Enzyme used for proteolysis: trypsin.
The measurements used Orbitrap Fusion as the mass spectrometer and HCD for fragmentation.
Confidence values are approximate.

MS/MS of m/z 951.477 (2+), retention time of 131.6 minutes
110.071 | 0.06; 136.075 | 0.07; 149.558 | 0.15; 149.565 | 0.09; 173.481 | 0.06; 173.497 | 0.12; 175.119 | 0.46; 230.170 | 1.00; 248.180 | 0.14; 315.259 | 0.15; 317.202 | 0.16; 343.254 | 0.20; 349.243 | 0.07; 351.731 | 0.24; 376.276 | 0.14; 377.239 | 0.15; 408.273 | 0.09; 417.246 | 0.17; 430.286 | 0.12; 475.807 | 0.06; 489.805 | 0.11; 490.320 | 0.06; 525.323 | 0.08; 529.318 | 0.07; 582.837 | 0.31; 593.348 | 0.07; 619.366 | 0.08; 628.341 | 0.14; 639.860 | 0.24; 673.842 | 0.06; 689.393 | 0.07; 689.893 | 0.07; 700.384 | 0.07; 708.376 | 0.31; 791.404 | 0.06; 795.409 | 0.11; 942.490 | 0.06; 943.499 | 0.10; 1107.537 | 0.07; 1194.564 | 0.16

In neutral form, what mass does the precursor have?
Computed: 1900.939 Da. Method: (m/z − 1.00728) × 2.

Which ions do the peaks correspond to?
230.170: intact tag | 175.119: y1 | 708.376: b4 | 417.246: y3 | 317.202: b1 | 1194.564: y10 | 430.286: b2 | 795.409: b5 | 593.348: b3 | 136.075: Imm-Y | 1107.537: y9

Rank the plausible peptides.
1) (+229.16)-SLYDSPTFTEDLER	high, 90%

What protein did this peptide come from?
Angiotensin-converting enzyme (ACE, F1RRW5), residues 233 to 246; the same sequence is also encoded elsewhere (other genes: 8).

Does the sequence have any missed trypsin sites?
Missed cleavages: none.

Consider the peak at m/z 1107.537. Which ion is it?
At m/z 1107.537 the ion is y9, which denotes the last 9 residues (PTFTEDLER), charge 1+.